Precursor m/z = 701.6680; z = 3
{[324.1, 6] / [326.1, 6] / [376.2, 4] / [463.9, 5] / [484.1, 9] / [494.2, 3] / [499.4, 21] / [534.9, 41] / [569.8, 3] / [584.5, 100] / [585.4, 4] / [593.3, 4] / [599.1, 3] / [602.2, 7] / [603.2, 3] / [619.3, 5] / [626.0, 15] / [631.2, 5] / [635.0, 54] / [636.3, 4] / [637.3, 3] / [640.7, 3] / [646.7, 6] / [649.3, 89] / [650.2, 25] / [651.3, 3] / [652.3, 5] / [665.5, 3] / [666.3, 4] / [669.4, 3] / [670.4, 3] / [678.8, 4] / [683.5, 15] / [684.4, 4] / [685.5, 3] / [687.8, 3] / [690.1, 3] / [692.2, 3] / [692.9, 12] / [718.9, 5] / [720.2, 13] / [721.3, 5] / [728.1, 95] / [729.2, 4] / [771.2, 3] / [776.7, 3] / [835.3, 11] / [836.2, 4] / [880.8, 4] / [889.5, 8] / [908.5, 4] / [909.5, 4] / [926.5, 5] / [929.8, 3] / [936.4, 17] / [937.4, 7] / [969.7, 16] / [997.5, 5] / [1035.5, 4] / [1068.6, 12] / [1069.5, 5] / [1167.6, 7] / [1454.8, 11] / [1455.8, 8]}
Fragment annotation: 326.1 y2 +C(+57.02)F; 649.3 y5 +PPE; 720.2 y6 +A; 835.3 y7 +D; 936.4 y8 +T; 1035.5 y9 +V; 926.5 b6; 997.5 b7 +A; 499.4 b7++; 1068.6 b8 +A; 534.9 b8++; 1167.6 b9 +V; 584.5 b9++; 635.0 b10++ +T; 692.9 b11++ +D; 1454.8 b12 +A; 728.1 b12++; 889.5 b15++ +PPE; 969.7 b16++ +C(+57.02); 631.2 y5-H2O; 908.5 b6-H2O; 626.0 b10-H2O++; 683.5 b11-H2O++; 718.9 b12-H2O++; 650.2 y5 isotope; 721.3 y6 isotope; 836.2 y7 isotope; 937.4 y8 isotope; 1069.5 b8 isotope; 1455.8 b12 isotope
Candidates:
1. (+229.16)-ALYEGYAAVTDAPPEC(+57.02)F [0.99]
Theoretical neutral mass: 2101.9869 Da
Precursor mass error: -2.3 ppm
Cleavages seen: 9 of 16
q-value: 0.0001
Specificity: one end was not made by the enzyme
Stretches of unproven order: A1-Y6, P13-E15

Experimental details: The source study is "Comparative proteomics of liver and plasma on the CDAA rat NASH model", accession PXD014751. The biological source of the sample is Rattus norvegicus. The sample: strain: Han Wistar (RjHan:WI); time: 12 weeks on diet; diet: CDAA and CSAA animals mixed in one TMT plex. Digestion of the proteins employed trypsin. For these measurements the instrument was Orbitrap Fusion Lumos and fragmentation was done by CID. MS2 resolution: low (0.5 m/z tolerance).